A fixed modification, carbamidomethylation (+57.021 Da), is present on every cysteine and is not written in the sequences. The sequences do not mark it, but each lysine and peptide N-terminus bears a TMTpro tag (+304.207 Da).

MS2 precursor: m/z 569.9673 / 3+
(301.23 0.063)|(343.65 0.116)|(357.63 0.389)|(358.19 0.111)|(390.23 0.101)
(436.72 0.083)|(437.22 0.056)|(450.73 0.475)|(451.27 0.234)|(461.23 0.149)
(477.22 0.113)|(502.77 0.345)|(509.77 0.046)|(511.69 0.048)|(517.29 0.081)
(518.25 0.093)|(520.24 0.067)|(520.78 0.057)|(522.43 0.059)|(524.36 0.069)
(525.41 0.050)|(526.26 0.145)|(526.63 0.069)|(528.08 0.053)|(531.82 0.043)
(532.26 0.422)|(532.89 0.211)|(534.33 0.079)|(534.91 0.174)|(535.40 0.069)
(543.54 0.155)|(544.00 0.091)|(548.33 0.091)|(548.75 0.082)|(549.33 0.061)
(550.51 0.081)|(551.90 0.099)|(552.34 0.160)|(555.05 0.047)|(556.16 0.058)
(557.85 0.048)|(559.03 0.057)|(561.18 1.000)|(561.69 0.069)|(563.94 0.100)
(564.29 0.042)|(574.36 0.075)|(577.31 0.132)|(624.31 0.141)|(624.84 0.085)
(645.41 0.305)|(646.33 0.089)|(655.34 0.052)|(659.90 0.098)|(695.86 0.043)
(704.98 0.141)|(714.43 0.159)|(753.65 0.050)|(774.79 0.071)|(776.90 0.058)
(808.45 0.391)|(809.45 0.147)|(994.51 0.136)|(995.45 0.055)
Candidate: SGAGHWYALAAGSR 0.99
Modified residues: only the fixed ones
Chemical formula: C70[13C]7H115N21[15N]2O21
Error: -0.7 ppm
Share of listed intensity explained: 41%
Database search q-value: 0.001
Neutral mass: 1706.880 Da
Order taken from the database: S1-A3, A11-R14
Ion assignments:
301.23 → y3-18
357.63 → b5(2+)
390.23 → y4
450.73 → b6(2+)
461.23 → y5
520.24 → b3
532.26 → b7(2+)
563.94 → prec-18(3+)
574.36 → y6
577.31 → b4
624.31 → b9(2+)
645.41 → y7
646.33 → y7 isotope
659.90 → b10(2+)
714.43 → b5
808.45 → y8
809.45 → y8 isotope
994.51 → y9
995.45 → y9 isotope

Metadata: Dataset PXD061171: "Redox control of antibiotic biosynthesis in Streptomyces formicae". The specimen is from Streptomyces formicae. Digestion: trypsin. These are CID spectra acquired on Orbitrap Eclipse. Fragment masses are of low resolution, good to about 0.5 m/z.